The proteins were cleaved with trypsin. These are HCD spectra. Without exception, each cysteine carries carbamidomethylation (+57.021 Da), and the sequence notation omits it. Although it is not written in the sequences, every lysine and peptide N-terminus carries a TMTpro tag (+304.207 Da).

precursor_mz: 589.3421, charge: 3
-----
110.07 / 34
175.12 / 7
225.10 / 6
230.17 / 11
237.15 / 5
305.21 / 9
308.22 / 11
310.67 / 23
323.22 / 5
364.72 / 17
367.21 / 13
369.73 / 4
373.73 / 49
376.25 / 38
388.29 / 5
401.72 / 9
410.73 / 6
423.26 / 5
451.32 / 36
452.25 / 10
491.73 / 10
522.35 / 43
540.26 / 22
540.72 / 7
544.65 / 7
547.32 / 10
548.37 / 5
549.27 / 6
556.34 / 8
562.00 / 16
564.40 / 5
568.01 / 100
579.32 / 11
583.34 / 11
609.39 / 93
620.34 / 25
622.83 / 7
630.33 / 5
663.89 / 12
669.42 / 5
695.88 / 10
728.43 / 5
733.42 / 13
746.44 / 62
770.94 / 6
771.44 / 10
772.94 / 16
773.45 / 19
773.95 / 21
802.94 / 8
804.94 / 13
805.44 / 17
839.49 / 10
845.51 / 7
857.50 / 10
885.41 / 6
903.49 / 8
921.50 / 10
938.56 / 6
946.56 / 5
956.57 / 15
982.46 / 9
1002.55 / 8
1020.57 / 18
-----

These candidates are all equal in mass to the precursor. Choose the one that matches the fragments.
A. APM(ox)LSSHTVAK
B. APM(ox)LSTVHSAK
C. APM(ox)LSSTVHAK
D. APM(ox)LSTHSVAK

B, namely APM(ox)LSTVHSAK. The b and y ion matches total 8 for A, 16 for B, 8 for C and 11 for D.

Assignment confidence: very strong, 99%
What each peak is: 451.32: y1, 522.35: y2, 609.39: y3, 746.44: y4, 373.73: y4²⁺, 845.51: y5, 423.26: y5²⁺, 946.56: y6, 695.88: y10²⁺, 376.25: b1, 620.34: b3, 733.42: b4, 921.50: b6, 1020.57: b7, 579.32: b8²⁺, 622.83: b9²⁺, 728.43: y4-H2O, 364.72: y4-H2O²⁺, 663.89: y10-CH4SO²⁺, 556.34: b3-CH4SO, 669.42: b4-CH4SO, 857.50: b6-CH4SO, 903.49: b6-H2O, 956.57: b7-CH4SO, 1002.55: b7-H2O, 568.01: parent-CH4SO³⁺, 583.34: parent-H2O³⁺, 225.10: int(HS), 110.07: immonium H, 305.21: whole tag